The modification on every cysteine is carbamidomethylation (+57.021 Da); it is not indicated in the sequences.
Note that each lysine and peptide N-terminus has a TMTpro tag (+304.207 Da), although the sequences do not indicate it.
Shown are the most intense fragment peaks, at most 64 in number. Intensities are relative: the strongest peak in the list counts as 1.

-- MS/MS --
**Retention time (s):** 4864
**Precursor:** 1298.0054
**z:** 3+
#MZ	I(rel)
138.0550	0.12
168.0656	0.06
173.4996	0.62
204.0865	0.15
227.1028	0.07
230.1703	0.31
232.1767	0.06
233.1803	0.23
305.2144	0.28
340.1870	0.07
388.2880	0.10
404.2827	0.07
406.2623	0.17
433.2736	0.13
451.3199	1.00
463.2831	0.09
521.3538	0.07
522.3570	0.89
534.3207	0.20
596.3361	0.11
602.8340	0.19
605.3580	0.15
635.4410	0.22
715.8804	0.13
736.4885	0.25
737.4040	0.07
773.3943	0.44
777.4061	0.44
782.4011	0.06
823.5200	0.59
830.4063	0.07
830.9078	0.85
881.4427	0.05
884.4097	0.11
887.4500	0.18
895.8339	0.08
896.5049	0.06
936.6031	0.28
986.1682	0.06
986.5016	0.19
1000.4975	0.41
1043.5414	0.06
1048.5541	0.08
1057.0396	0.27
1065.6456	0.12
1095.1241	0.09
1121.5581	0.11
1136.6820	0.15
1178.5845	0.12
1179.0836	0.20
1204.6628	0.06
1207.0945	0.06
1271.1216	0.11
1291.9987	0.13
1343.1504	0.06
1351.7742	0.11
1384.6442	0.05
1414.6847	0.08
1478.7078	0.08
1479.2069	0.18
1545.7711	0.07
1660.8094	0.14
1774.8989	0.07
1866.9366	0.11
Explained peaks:
- y1 +K, 451.3199
- y2 +A, 522.3570
- y3 +I, 635.4410
- y4 +T, 736.4885
- y5 +S, 823.5200
- y6 +I, 936.6031
- y7 +E, 1065.6456
- y8 +A, 1136.6820
- y11 +GSA, 1351.7742
- b1 +T, 406.2623
- b2 +G, 463.2831
- b3 +A, 534.3207
- b4 +A, 605.3580
- b6 +GD, 777.4061
- b9 +SLA, 1048.5541
- b10 +R, 1204.6628
- b10^2, 602.8340
- b12^2 +PE, 715.8804
- b13 +D, 1545.7711
- b13^2, 773.3943
- b14 +D, 1660.8094
- b14^2, 830.9078
- b15^2 +L, 887.4500
- b17^2 +PE, 1000.4975
- b18^2 +I, 1057.0396
- b19^2 +E, 1121.5581
- b20^2 +N, 1178.5845
- b21^2 +G, 1207.0945
- b22^2 +Q, 1271.1216
- b24^2 +GS, 1343.1504
- b27^2 +AAE, 1478.7078
- p-18^3, 1291.9987
- internal-PE, 227.1028
- internal-LPE, 340.1870
- intact tag, 305.2144
- b20^2+i, 1179.0836
- b27^2+i, 1479.2069
Leading candidate: TGAAGDSLARPEDDLPEIENGQGSAAEISTIAK
Est. probability: 99%
Mods: only the fixed ones; Precursor error: -1.3 ppm; Intensity explained: 73%; Bond coverage: 26 of 32; Source protein: RCG59981 (Elfn2, A6HSL8); Protein positions: 507-539; Organism: Rattus norvegicus; Precursor neutral mass: 3890.994 Da

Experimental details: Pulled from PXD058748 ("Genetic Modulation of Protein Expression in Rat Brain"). Sample: Rattus norvegicus. Conditions of this sample: material: whole brain. The digestion used trypsin. MS2 spectra: HCD, acquired on Orbitrap Fusion.